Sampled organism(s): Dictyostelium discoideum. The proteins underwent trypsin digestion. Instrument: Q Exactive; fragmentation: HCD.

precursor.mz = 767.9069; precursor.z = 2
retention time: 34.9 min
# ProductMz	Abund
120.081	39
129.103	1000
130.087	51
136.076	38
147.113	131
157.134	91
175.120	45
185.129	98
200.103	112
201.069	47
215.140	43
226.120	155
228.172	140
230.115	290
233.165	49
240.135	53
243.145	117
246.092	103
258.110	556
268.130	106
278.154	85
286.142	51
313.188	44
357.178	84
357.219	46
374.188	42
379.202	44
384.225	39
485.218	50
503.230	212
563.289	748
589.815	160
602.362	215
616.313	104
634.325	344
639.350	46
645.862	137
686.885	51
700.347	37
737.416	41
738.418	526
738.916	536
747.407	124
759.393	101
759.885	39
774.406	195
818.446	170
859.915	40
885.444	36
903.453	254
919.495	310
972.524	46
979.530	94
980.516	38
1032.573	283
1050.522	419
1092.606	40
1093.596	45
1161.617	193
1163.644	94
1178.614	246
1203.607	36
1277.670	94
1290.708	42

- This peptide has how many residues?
  Residues: 14.

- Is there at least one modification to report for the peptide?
  No modifications to list.

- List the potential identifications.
  MNKELTALAPSTMK, probability 99%

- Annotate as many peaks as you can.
  129.103 = y1-H2O | 130.087 = y1-NH3 | 147.113 = y1 | 246.092 = b2 | 268.130 = PST-H2O internal | 278.154 = y2 | 286.142 = PST internal | 357.178 = APST internal | 374.188 = b3 | 379.202 = y3 | 485.218 = b4-H2O | 503.230 = b4 | 563.289 = y5 | 616.313 = b5 | 634.325 = y6 | 747.407 = y7 | 759.393 = prec-NH3(2+) | 818.446 = y8 | 919.495 = y9 | 972.524 = b9 | 1032.573 = y10 | 1161.617 = y11

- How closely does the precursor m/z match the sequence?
  The expected m/z is 767.9020, making the error +6.4 ppm.

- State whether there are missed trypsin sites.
  1, C-terminal to K3.